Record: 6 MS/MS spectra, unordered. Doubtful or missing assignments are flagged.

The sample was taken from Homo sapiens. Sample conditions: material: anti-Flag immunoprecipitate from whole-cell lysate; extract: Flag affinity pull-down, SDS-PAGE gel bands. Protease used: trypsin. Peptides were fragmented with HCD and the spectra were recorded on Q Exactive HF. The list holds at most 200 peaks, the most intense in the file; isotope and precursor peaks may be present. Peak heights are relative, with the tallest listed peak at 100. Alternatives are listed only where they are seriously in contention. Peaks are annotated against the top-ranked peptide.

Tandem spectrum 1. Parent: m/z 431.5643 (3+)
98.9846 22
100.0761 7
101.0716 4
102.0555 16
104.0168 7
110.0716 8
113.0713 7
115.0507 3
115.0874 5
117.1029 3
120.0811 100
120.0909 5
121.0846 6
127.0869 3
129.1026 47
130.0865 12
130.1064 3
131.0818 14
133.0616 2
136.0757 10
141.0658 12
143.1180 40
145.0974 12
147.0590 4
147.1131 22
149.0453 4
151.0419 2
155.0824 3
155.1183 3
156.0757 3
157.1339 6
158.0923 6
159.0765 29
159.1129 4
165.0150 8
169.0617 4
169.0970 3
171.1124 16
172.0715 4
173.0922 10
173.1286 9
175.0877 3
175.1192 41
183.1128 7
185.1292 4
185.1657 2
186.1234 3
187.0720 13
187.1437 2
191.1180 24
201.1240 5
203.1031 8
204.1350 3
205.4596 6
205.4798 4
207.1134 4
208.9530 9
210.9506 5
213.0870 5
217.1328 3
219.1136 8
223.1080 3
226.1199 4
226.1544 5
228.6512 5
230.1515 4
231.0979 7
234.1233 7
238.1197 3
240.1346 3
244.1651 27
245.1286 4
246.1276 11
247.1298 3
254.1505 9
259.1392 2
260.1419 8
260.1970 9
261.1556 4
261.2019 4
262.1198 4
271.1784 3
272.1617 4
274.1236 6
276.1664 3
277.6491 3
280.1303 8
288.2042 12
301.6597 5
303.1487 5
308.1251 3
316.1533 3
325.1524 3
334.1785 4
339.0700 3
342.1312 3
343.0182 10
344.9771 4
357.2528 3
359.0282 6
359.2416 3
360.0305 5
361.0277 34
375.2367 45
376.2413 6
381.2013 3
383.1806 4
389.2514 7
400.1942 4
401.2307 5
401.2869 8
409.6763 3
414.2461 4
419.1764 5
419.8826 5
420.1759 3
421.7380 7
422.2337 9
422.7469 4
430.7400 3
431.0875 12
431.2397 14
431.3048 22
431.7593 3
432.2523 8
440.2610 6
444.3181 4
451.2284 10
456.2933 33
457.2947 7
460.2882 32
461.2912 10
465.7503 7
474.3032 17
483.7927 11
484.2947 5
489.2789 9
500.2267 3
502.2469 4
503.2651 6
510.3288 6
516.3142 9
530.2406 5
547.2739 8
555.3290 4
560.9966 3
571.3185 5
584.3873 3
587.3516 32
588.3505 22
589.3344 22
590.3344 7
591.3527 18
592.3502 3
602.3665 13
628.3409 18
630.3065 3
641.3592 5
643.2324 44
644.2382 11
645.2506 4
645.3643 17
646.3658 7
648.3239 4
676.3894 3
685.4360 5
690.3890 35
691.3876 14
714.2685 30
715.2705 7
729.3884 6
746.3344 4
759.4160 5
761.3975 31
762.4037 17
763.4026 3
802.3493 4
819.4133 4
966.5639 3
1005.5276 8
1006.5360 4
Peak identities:
ion	m/z
y(1) +R	175.12
y(2) +I	288.20
y(3) +S	375.24
y(4) +V	474.30
y(6) +GN	645.36
b(2) +KC[+71.0371]	303.15
b(4) +PF	547.27
b(5) +T	648.32
y(1)-17	158.09
y(2)-17	271.18
y(4)-18	456.29
y(4)-18^2+	228.65
y(5)-17	571.32
y(6)-17	628.34
y(7)-17	729.39
b(3)-17	383.18
b(4)-17	530.24
b(5)-18	630.31
b(5)-17^2+	316.15
b(7)-17	802.35
int. C[+71.0371]PF	419.18
imm F	120.08
imm F iso1	121.08
y(3) iso1	376.24
int. C[+71.0371]PF iso1	420.18
y(4)-18 iso1	457.29
y(6) iso1	646.37
Match: KC[+71.0371]PFTGNVSIR - leaning

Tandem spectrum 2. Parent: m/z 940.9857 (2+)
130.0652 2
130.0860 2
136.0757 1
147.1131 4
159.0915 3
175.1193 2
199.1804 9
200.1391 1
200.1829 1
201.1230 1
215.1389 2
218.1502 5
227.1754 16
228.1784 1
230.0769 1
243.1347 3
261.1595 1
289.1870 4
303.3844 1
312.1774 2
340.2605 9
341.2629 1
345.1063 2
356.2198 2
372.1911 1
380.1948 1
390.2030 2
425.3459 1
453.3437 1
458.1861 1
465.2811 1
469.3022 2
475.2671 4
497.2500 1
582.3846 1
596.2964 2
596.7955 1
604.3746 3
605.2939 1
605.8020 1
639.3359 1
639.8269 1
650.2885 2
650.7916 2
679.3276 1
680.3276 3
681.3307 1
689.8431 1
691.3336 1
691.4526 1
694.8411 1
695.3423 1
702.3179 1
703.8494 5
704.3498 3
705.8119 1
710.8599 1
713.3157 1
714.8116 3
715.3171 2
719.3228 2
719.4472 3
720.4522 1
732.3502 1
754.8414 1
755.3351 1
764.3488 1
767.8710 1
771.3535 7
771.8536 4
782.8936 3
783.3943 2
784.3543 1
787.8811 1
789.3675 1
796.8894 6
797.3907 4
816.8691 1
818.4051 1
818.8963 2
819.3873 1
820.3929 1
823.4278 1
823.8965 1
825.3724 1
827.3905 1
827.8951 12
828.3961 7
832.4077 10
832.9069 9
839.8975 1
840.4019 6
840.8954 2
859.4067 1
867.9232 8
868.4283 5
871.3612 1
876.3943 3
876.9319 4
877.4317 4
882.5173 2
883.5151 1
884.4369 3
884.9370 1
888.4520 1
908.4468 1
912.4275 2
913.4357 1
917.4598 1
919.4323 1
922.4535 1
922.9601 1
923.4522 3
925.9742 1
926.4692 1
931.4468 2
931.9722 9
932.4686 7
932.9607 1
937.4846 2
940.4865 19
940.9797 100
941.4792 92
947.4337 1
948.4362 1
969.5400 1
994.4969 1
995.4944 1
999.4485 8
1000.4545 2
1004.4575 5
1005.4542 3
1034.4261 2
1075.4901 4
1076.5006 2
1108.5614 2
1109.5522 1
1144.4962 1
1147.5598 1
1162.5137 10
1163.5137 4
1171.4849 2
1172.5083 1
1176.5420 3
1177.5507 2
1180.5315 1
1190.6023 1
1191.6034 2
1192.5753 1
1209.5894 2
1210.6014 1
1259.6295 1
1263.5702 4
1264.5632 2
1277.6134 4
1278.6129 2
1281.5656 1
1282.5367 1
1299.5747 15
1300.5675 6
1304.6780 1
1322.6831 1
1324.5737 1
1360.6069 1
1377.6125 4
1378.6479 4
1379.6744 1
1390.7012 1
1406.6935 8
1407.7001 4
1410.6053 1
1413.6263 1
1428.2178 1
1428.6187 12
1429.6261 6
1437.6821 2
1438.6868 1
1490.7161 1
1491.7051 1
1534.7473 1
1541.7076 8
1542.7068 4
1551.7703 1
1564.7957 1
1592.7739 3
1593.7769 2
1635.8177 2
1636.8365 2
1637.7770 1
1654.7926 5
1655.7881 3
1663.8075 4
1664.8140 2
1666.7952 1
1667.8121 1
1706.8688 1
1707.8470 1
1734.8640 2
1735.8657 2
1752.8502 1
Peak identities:
ion	m/z
y(1) +K	147.11
y(2) +A	218.15
y(3) +A	289.19
y(4) +W	475.27
y(7) +ASE[+21.9819]	784.35
y(8) +Q	912.43
y(9) +S	999.45
y(10) +Y	1162.51
y(11) +H	1299.57
y(11)^2+	650.29
y(12) +E	1428.62
y(12)^2+	714.81
y(13) +L	1541.71
y(13)^2+	771.35
y(14) +I	1654.79
y(14)^2+	827.90
y(15)^2+ +I	884.44
b(2) +LI	227.18
b(3) +I	340.26
b(4) +L	453.34
b(5) +E	582.38
b(6) +H	719.45
b(8) +YS	969.54
b(12)	1406.69
b(12)^2+	703.85
b(13) +W	1592.77
b(13)^2+	796.89
b(14) +A	1663.81
b(14)^2+	832.41
b(15)^2+ +A	867.92
y(1)-17	130.09
y(2)-18	200.14
y(2)-17	201.12
y(10)-18	1144.50
y(11)-18	1281.57
y(11)-17	1282.54
y(12)-18	1410.61
y(12)-18^2+	705.81
y(14)-18^2+	818.90
y(14)-17^2+	819.39
b(12)-18^2+	694.84
b(13)-18^2+	787.88
b(14)-17^2+	823.90
b(15)-17^2+	859.41
a(2)	199.18
a(4)	425.35
a(6)	691.45
a(14)	1635.82
p-18^2+	931.97
p^2+	940.98
int. LE-28	215.14
int. LE	243.13
int. ILE	356.22
int. LEH	380.19
int. IILE	469.30
imm Y	136.08
imm W	159.09
a(2) iso1	200.18
b(2) iso1	228.18
b(3) iso1	341.26
y(11)^2+ iso1	650.79
b(12)-18^2+ iso1	695.34
b(12)^2+ iso1	704.35
y(12)^2+ iso1	715.32
b(6) iso1	720.45
y(13)^2+ iso1	771.85
b(13)^2+ iso1	797.39
y(14)^2+ iso1	828.40
b(14)^2+ iso1	832.91
b(15)^2+ iso1	868.43
y(15)^2+ iso1	884.94
y(8) iso1	913.44
p-18^2+ iso1	932.47
p^2+ iso1	941.48
y(9) iso1	1000.45
y(10) iso1	1163.51
y(11) iso1	1300.57
b(12) iso1	1407.70
y(12) iso1	1429.63
y(13) iso1	1542.71
b(13) iso1	1593.78
y(14) iso1	1655.79
b(14) iso1	1664.81
Match: LIILEHYSQASEWAAK with a sodium ion in place of a proton (+21.982 Da); the site is not settled - fairly confident

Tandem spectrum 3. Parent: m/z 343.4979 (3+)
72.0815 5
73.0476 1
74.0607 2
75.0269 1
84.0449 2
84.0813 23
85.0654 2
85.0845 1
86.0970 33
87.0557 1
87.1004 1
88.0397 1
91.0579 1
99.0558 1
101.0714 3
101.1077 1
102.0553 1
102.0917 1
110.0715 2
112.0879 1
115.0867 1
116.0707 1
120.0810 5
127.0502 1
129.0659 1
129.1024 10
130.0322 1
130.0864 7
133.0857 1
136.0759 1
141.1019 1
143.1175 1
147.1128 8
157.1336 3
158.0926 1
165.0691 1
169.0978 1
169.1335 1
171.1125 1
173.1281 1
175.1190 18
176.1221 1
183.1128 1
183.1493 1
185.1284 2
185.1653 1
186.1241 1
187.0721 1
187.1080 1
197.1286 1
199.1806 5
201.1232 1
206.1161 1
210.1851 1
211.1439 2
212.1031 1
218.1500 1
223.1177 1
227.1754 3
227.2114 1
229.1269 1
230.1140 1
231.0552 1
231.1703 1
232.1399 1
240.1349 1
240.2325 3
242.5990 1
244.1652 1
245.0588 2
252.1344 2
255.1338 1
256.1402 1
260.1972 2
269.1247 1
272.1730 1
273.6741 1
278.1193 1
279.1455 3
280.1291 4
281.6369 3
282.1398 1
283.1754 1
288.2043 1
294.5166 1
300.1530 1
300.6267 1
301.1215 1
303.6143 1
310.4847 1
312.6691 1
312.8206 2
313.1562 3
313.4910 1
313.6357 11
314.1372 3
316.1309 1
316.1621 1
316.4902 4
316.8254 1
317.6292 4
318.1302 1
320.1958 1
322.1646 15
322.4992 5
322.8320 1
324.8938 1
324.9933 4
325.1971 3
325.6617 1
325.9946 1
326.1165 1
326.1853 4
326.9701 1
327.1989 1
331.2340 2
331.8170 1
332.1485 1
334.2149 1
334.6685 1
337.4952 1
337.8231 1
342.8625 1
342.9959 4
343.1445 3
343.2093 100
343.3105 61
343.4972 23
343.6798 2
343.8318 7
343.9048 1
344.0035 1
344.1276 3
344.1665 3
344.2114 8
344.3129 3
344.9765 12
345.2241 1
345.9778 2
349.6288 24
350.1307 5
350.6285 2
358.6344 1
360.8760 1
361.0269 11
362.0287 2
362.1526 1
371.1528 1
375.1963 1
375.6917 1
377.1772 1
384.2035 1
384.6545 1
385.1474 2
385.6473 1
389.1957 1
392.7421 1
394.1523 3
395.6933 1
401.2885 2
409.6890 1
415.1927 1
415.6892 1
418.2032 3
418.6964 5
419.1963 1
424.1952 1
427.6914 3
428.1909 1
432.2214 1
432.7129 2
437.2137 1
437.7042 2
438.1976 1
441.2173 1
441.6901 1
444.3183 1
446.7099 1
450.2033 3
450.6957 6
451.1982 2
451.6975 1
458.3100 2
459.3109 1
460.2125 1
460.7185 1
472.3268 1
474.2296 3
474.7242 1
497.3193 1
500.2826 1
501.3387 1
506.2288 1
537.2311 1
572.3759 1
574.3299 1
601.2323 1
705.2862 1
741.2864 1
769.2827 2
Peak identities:
ion	m/z
y(1) +K	147.11
y(1)^2+	74.06
y(2) +L	260.20
y(3) +A	331.23
y(6)^2+ +LAD[+37.9469]	334.67
y(7)^2+ +V	384.20
y(8)^2+ +N	441.22
b(4)	474.23
b(7) +AD[+37.9469]A	769.28
y(1)-18	129.10
y(1)-17	130.09
y(5)-18	537.23
y(5)-18^2+	269.12
y(6)-18^2+	325.66
y(7)-18^2+	375.20
y(7)-17^2+	375.69
y(8)-18^2+	432.22
y(8)-17^2+	432.71
b(2)-17	245.06
b(7)-64	705.29
a(7)	741.29
p-64^3+	322.16
p-18^3+	337.50
p-17^3+	337.82
p^3+	343.50
imm V	72.08
imm K-17	84.08
imm L/I	86.10
imm N	87.06
imm K	101.11
imm K-17 iso1	85.08
imm L/I iso1	87.10
p-64^3+ iso1	322.50
p-64^3+ iso2	322.83
p^3+ iso1	343.83
Match: M[+15.9949]NVLADALK plus a calcium ion in place of two protons (+37.947 Da), site not determined - doubtful

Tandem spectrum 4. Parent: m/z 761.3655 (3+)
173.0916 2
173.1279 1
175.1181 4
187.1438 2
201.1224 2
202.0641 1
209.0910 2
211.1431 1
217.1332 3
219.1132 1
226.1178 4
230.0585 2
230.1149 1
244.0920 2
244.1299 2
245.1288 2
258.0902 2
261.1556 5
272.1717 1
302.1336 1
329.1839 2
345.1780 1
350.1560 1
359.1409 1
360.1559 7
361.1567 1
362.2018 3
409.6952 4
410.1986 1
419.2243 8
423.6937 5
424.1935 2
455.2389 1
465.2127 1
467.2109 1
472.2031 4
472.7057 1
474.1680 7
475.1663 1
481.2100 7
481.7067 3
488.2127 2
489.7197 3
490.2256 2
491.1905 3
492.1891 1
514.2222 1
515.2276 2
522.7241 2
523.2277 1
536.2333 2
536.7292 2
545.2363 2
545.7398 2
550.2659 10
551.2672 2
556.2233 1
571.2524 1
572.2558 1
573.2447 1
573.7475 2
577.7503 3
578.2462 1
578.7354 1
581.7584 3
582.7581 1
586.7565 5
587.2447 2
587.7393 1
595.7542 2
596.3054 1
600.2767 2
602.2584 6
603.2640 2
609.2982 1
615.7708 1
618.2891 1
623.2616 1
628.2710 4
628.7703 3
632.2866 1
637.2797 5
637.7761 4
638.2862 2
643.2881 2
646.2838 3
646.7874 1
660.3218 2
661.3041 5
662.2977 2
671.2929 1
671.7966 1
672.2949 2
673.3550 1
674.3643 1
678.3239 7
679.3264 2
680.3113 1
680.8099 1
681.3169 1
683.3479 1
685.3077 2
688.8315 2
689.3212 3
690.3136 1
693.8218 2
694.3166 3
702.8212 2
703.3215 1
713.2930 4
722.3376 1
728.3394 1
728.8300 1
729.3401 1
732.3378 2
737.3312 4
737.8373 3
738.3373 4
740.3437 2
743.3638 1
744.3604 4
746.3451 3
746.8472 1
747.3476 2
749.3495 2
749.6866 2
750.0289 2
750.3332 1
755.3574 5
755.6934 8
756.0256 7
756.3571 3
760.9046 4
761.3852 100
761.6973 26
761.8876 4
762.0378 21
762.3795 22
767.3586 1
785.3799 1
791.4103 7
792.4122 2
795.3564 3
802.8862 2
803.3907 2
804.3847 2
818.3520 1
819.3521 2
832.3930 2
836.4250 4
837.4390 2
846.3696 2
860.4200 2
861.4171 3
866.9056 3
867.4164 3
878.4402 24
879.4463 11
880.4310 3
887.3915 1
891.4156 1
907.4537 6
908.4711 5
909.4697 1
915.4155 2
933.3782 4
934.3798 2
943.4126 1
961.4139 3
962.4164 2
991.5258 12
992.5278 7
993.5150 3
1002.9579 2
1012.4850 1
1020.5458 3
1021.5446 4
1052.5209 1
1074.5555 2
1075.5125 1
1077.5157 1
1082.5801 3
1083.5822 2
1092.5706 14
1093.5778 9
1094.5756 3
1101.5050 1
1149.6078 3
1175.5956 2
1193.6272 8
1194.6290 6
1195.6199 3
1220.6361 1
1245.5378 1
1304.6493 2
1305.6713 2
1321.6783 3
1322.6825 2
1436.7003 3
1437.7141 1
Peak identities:
ion	m/z
y(2) +NK	261.16
y(3) +T	362.20
y(4) +G	419.22
y(5) +M	550.27
y(6) +Q	678.32
y(7) +L	791.41
y(8) +S	878.44
y(9) +I	991.53
y(10) +T	1092.57
y(11) +T	1193.63
y(12) +Q	1321.68
y(13) +D	1436.70
b(4)	474.17
b(5) +K	602.26
b(6)^2+ +P	350.16
b(7) +F	846.37
b(7)^2+	423.69
b(8) +D	961.41
b(8)^2+	481.21
b(9)^2+ +Q	545.24
b(10)^2+ +T	595.75
b(11)^2+ +T	646.28
b(12)^2+ +I	702.82
b(13)^2+ +S	746.35
b(14)^2+ +L	802.89
b(15)^2+ +Q	866.91
y(2)-17	244.13
y(3)-17	345.18
y(3)-17^2+	173.09
y(6)-18	660.32
y(6)-17	661.30
y(8)-18	860.42
y(8)-17	861.42
y(10)-18	1074.56
y(11)-18	1175.60
y(12)-17	1304.65
y(15)-17^2+	832.39
b(2)-18	258.09
b(3)-18	359.14
b(8)-18	943.41
b(8)-18^2+	472.20
b(9)-18^2+	536.23
b(10)-18^2+	586.76
b(10)-17^2+	587.24
b(11)-18^2+	637.28
b(12)-18^2+	693.82
b(12)-17^2+	694.32
b(13)-18^2+	737.33
b(18)-17^2+	1002.96
p-18^3+	755.36
p-17^3+	755.69
int. IS-28	173.13
int. IS	201.12
int. PF-28	217.13
int. D[-18.0106]K	226.12
int. QT	230.11
int. DQ	244.09
int. PF	245.13
int. SLQ	329.18
int. PFD	360.16
int. PFDQ	488.21
int. PFDQTT	690.31
int. PFD iso1	361.16
b(7)^2+ iso1	424.19
b(8)-18^2+ iso1	472.71
b(9)^2+ iso1	545.74
y(5) iso1	551.27
b(5) iso1	603.26
b(11)-18^2+ iso1	637.78
b(11)^2+ iso1	646.79
y(6) iso1	679.33
b(12)^2+ iso1	703.32
b(13)-18^2+ iso1	737.84
b(13)-18^2+ iso2	738.34
b(13)^2+ iso1	746.85
b(13)^2+ iso2	747.35
p-17^3+ iso1	756.03
p-17^3+ iso2	756.36
y(7) iso1	792.41
b(14)^2+ iso1	803.39
y(8) iso1	879.45
b(8) iso1	962.42
y(9) iso1	992.53
y(10) iso1	1093.58
y(10) iso2	1094.58
y(11) iso1	1194.63
y(12) iso1	1322.68
y(13) iso1	1437.71
Match: M[+15.9949]QTD[-18.0106]KPFDQTTISLQMGTNK - tentative; or M[+15.9949]QT[-18.0106]DKPFDQTTISLQMGTNK - doubtful
These differ only in where the modification sits.

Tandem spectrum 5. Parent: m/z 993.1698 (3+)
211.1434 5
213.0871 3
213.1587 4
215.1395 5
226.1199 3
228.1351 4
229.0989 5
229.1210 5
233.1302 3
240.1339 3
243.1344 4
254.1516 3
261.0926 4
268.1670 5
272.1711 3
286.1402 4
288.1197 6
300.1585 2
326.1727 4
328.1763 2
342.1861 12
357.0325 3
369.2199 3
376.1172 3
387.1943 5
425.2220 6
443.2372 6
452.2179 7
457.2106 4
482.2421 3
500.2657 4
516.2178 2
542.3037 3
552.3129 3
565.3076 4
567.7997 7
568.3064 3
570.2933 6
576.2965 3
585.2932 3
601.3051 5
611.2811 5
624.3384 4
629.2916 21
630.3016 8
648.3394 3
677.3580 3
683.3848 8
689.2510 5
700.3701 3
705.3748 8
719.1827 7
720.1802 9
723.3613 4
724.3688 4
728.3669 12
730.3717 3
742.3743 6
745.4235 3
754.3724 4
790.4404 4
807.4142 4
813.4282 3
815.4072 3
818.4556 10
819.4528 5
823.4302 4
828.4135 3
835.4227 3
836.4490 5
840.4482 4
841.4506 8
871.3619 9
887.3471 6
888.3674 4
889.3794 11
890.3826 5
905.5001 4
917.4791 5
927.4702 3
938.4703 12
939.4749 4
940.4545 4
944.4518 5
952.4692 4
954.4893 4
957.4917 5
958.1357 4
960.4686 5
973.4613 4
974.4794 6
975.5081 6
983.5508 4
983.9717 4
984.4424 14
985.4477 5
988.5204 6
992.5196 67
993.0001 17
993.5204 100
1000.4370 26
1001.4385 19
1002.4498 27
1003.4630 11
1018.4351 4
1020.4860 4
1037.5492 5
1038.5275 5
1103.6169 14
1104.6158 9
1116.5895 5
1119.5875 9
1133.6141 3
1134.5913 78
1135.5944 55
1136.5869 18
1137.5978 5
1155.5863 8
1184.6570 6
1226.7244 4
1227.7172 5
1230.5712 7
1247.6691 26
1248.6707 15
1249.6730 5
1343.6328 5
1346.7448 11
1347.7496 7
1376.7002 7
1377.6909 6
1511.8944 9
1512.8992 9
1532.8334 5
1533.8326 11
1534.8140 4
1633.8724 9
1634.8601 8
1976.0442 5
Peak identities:
ion	m/z
y(4)	452.22
y(5) +L	565.31
y(7) +EL	807.41
y(8) +M	938.47
y(9) +V	1037.55
y(10) +P	1134.59
y(10)^2+	567.80
y(11) +I	1247.67
y(11)^2+	624.34
y(12) +V	1346.74
y(14) +GE	1532.83
y(15) +T	1633.87
b(2) +ME	261.09
b(3) +D	376.12
b(6) +QGQ	689.25
b(8) +SI	889.38
b(9) +I	1002.45
b(11) +PM	1230.57
b(12) +L	1343.63
y(10)-18	1116.59
b(8)-18	871.36
b(9)-18	984.44
int. GEV	286.14
int. TGE	288.12
int. IPM	342.19
int. PVME	457.21
int. PVMEL	570.29
int. PVMELL	683.38
y(10)^2+ iso1	568.31
b(8) iso1	890.38
y(8) iso1	939.47
b(9)-18 iso1	985.45
y(10) iso1	1135.59
y(11) iso1	1248.67
y(11) iso2	1249.67
y(12) iso1	1347.75
y(14) iso1	1533.83
Match: MEDQGQSIIPMLTGEVIPVMELLSSMK as its M+1 isotope - confident
Monoisotopic mass: 2975.4728 Da; Share of listed intensity explained: 36%; Stretches of unproven order: M1-E2, Q4-Q6, S7-I8, P10-M11, G14-E15, E21-L22, S24-K27

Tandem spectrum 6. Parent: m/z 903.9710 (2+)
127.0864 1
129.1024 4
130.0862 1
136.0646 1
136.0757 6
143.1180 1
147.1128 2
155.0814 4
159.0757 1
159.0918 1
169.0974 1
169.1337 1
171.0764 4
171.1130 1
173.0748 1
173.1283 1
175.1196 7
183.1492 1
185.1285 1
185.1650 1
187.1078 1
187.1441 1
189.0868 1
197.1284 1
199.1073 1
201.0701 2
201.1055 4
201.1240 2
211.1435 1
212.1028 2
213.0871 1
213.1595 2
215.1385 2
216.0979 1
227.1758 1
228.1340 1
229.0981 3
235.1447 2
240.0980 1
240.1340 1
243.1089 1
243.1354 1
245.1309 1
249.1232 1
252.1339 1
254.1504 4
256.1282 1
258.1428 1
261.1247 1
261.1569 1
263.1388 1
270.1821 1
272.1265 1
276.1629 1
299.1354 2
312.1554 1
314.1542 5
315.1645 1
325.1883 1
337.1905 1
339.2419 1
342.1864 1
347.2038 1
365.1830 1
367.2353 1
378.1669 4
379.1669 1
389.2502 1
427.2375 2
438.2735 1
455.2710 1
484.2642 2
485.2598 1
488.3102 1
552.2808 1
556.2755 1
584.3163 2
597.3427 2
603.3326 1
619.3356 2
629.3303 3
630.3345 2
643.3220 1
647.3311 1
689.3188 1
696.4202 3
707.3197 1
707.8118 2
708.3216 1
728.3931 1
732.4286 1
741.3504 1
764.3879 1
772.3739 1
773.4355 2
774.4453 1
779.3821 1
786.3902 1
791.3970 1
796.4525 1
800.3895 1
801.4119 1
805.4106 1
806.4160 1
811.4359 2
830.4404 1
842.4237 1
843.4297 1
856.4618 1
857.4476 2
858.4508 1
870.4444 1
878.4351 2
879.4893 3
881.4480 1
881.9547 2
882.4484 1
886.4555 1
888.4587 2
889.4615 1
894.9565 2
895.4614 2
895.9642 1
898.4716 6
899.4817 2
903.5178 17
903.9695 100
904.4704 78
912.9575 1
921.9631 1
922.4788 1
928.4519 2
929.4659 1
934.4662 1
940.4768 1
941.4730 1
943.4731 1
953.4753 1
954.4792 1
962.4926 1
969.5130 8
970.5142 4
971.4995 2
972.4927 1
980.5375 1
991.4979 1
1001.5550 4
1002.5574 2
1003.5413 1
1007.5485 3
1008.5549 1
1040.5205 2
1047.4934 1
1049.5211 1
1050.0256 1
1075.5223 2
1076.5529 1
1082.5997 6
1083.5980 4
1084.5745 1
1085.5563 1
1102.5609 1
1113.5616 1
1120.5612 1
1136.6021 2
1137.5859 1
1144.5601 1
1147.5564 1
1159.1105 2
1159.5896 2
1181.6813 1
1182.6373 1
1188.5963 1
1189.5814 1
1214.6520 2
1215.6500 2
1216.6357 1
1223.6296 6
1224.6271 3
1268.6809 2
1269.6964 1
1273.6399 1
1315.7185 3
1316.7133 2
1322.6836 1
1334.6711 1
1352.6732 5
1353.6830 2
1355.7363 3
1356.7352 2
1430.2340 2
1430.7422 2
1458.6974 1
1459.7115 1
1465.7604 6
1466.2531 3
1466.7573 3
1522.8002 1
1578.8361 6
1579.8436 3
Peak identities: no assignments
Match: no peptide assigned